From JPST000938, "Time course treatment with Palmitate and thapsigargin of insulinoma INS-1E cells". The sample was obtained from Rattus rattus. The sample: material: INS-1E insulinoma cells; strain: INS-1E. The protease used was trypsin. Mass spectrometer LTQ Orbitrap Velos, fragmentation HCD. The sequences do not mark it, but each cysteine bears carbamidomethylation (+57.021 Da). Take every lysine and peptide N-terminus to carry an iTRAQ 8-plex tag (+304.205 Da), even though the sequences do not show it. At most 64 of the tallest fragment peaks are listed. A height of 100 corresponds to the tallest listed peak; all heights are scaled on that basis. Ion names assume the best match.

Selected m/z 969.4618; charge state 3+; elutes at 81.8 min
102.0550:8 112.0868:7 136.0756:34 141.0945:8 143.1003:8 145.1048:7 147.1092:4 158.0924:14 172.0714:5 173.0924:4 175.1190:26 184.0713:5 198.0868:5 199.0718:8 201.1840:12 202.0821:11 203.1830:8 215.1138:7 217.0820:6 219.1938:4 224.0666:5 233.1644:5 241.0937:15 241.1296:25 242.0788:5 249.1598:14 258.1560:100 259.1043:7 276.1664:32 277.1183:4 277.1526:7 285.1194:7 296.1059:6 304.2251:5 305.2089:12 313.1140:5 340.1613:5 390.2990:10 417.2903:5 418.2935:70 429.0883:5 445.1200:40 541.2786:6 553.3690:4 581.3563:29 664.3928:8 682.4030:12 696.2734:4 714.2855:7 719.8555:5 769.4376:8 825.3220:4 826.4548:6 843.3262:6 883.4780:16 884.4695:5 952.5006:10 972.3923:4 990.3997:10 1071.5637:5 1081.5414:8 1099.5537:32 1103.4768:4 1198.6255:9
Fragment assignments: Imm-E = 102.0550; Imm-R-NH3 = 112.0868; Imm-Y = 136.0756; y_1-NH3 = 158.0924; GN internal = 172.0714; y_1 = 175.1190; NS-H2O internal = 184.0713; SE-H2O internal = 199.0718; NS internal = 202.0821; SE internal = 217.0820; GNS-H2O internal = 241.0937; LY-CO internal = 249.1598; y_2-H2O = 258.1560; GNS internal = 259.1043; y_2 = 276.1664; FE internal = 277.1183; LY internal = 277.1526; tag ion = 305.2089; a_1 = 390.2990; b_1 = 418.2935; a_2 = 553.3690; b_2 = 581.3563; b_3-H2O = 664.3928; b_3 = 682.4030; y_5-H2O = 696.2734; y_5 = 714.2855; b_4 = 769.4376; y_6-H2O = 825.3220; b_5 = 826.4548; y_6 = 843.3262; b_6 = 883.4780; b_6 M+1 = 884.4695; b_7-H2O = 952.5006; y_7-H2O = 972.3923; y_7 = 990.3997; a_8 = 1071.5637; b_8-H2O = 1081.5414; b_8 = 1099.5537; y_8 = 1103.4768; b_9 = 1198.6255
Best hit: IYTSGGSEVGNSALYLFECYDTR (very strong, 99%)
Mods: only the fixed ones
Molecular formula: C121[13C]7H192N31[15N]O43S
Calculated monoisotopic mass: 2905.3747 Da
Mass error: -3.8 ppm
Bonds covered: 14 of 22